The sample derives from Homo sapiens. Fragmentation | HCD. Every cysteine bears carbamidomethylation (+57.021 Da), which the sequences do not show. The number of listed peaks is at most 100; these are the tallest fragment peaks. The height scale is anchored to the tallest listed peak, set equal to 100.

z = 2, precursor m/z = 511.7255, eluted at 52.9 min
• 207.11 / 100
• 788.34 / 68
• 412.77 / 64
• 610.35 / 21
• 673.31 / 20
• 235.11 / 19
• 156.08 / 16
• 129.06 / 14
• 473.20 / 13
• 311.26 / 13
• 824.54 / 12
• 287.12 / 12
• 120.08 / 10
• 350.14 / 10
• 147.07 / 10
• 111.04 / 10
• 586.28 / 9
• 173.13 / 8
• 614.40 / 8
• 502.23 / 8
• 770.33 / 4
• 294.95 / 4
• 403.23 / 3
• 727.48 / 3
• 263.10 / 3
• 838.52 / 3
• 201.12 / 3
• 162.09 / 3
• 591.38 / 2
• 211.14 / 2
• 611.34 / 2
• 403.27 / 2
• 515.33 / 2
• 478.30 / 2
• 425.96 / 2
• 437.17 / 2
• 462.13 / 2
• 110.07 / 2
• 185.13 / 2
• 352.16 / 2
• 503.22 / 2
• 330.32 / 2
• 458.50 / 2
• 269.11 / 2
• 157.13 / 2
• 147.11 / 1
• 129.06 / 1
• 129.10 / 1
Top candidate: SFN(+0.98)SLWMH
ID confidence: 99%
Alternatives: n/a
Molecular formula: C47H63N11O13S
Explained intensity: 61%
Source protein: Ameloblastin (AMBN, Q9NP70)
Organism: Homo sapiens
Order not fixed by the main ion series: S1-F2
Ion assignments:
| m/z | ion |
|---|---|
| 110.07 | immonium H |
| 120.08 | immonium F |
| 156.08 | y1 |
| 173.13 | int(SL-CO) |
| 201.12 | int(SL) |
| 207.11 | a2 |
| 235.11 | b2 |
| 263.10 | int(FN(+0.98)) |
| 269.11 | y2-H2O |
| 287.12 | y2 |
| 350.14 | b3 |
| 437.17 | b4 |
| 473.20 | y3 |
| 502.23 | int(N(+0.98)SLW) |
| 586.28 | y4 |
| 673.31 | y5 |
| 770.33 | y6-H2O |
| 788.34 | y6 |